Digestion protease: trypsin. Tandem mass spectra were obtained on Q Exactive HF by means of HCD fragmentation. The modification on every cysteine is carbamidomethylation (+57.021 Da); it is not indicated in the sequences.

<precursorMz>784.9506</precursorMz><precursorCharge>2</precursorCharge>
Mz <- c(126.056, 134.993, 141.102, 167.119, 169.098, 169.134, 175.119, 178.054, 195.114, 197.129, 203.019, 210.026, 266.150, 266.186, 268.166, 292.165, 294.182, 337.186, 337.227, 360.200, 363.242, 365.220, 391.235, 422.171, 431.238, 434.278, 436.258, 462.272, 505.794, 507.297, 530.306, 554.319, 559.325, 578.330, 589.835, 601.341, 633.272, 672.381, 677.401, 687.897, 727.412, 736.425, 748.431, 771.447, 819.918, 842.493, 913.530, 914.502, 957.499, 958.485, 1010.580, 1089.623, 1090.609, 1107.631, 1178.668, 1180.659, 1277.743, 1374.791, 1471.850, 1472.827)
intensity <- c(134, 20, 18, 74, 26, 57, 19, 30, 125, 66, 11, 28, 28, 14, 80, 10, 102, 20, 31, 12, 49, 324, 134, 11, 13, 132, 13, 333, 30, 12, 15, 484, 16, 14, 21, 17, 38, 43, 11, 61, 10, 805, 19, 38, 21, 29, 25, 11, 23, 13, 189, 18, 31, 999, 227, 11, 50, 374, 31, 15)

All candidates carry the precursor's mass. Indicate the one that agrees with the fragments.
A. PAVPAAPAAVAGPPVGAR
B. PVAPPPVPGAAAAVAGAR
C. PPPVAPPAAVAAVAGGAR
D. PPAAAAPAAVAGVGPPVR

Best fit: C
A count of matched b and y ions gives 8 for A, 12 for B, 26 for C and 8 for D.

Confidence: very strong, 99%
Ion assignments: 175.119 = y1, 360.200 = y4, 431.238 = y5, 530.306 = y6, 601.341 = y7, 672.381 = y8, 771.447 = y9, 842.493 = y10, 913.530 = y11, 1010.580 = y12, 505.794 = y12(2+), 1107.631 = y13, 554.319 = y13(2+), 1178.668 = y14, 589.835 = y14(2+), 1277.743 = y15, 1374.791 = y16, 687.897 = y16(2+), 1471.850 = y17, 736.425 = y17(2+), 195.114 = b2, 292.165 = b3, 391.235 = b4, 462.272 = b5, 559.325 = b6, 727.412 = b8, 1090.609 = y13-NH3, 167.119 = a2, 363.242 = a4, 434.278 = a5, 141.102 = internal AP-CO, 169.098 = internal AP, 169.134 = internal PV-CO, 197.129 = internal PV, 266.150 = internal APP, 268.166 = internal PVA, 294.182 = internal PPV, 337.186 = internal APPA, 365.220 = internal PPVA, 436.258 = internal PPAAV, 507.297 = internal PPAAVA